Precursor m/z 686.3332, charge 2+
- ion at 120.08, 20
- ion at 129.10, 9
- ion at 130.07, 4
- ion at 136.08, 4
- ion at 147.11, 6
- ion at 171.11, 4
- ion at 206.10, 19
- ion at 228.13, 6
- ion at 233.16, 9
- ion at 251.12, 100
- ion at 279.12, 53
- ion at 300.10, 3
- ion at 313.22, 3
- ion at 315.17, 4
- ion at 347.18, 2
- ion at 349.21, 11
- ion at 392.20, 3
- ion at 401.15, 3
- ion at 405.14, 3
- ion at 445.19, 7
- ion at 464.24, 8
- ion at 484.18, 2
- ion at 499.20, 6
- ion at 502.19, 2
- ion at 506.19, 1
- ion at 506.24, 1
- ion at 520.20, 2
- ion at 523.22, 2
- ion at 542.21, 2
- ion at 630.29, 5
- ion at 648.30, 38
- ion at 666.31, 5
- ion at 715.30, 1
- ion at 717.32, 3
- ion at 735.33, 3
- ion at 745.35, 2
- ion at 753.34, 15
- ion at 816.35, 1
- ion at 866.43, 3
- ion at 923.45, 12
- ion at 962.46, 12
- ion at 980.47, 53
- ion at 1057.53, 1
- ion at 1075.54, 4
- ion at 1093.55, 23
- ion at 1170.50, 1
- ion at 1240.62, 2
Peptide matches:
1. MFIGGLSW[+15.9949]DTTK (confidence 0.90)
Modifications: oxidation on W8
Monoisotopic mass: 1370.6540 Da
Error: -1.6 ppm
Matched intensity: 83%
Bonds covered: 10 of 11
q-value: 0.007
From protein: Heterogeneous nuclear ribonucleoprotein D0 (HNRNPD, Q14103)
Location: 99-110
Organism: Homo sapiens
Order not fixed by the main ion series: none
What each peak is:
ion	m/z
a2	251.12
y9	980.47
b2	279.12
y5-H2O	648.30
y10	1093.55
Imm-F	120.08
y6	753.34
y9-H2O	962.46
y8	923.45
y3	349.21
y1-H2O	129.10
y4	464.24
y1	147.11
IGG internal	228.13
y5	666.31
y10-H2O	1075.54
IG internal	171.11
GGLS internal	315.17
y7	866.43
b3	392.20
y6-H2O	735.33
SW[+15.9949]D internal	405.14
y11	1240.62
W[+15.9949]DTT internal	520.20
SW[+15.9949]DT internal	506.19
b5	506.24

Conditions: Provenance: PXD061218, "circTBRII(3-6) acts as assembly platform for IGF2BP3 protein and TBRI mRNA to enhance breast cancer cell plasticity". Species: Homo sapiens. Sample conditions: strain: MDA-MB-231; material: cell lysate; extract: RNA pull-down with biotinylated antisense probe, on-bead tryptic digest. Protein digestion was performed with trypsin. Instrument used: Orbitrap Exploris 480. Fragmentation used: HCD.